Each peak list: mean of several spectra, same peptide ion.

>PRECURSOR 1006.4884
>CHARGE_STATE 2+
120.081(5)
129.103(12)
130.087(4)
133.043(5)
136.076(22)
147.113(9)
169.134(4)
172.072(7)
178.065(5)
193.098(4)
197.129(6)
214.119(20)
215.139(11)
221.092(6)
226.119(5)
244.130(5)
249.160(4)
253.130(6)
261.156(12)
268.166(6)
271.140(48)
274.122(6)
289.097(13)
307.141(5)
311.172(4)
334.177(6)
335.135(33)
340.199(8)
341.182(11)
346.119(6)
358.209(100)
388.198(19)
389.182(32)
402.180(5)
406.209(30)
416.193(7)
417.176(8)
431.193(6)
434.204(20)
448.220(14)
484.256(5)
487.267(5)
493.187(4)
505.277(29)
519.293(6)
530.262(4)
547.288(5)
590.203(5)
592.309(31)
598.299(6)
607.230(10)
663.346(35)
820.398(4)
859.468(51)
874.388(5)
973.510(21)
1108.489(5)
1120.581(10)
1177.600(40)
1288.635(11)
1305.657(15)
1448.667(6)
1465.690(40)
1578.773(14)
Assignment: VNGYIC(cam)QGFNPVASFPNK
Certainty: near certain, 99%
Lower-ranked matches: none
Formula: C91H134N24O26S
Monoisotopic mass: 2010.9622 Da
Intensity explained: 87%
Source protein: Formate dehydrogenase-O major subunit (fdoG, P32176)
Organism: Escherichia coli
Order not fixed by the main ion series: V1-N2, P11-V12
Interpreted peaks:
120.081 F immonium
129.103 y1-H2O
130.087 y1-NH3
133.043 C(cam) immonium
136.076 Y immonium
147.113 y1
169.134 int(PV-CO)
172.072 int(NG)
193.098 int(GY-CO)
197.129 int(PV)
214.119 b2
221.092 int(GY)
244.130 y2-NH3
253.130 b3-H2O
261.156 y2
268.166 int(PVA)
271.140 b3
274.122 int(IC(cam))
289.097 int(C(cam)Q)
311.172 int(NPV)
334.177 int(GYI)
335.135 int(NGY)
340.199 y3-H2O
341.182 y3-NH3
346.119 int(C(cam)QG)
358.209 y3
402.180 int(IC(cam)Q)
406.209 a4
416.193 b4-H2O
417.176 b4-NH3
434.204 b4
448.220 int(NGYI)
487.267 y4-H2O
493.187 int(C(cam)QGF)
505.277 y4
519.293 a5
530.262 b5-NH3
547.288 b5
592.309 y5
663.346 y6
859.468 y8
874.388 b8-H2O
973.510 y9
1120.581 y10
1177.600 y11
1288.635 y12-NH3
1305.657 y12
1448.667 y13-NH3
1465.690 y13
1578.773 y14

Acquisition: The analysed material came from Escherichia coli. Peptide fragmentation: HCD.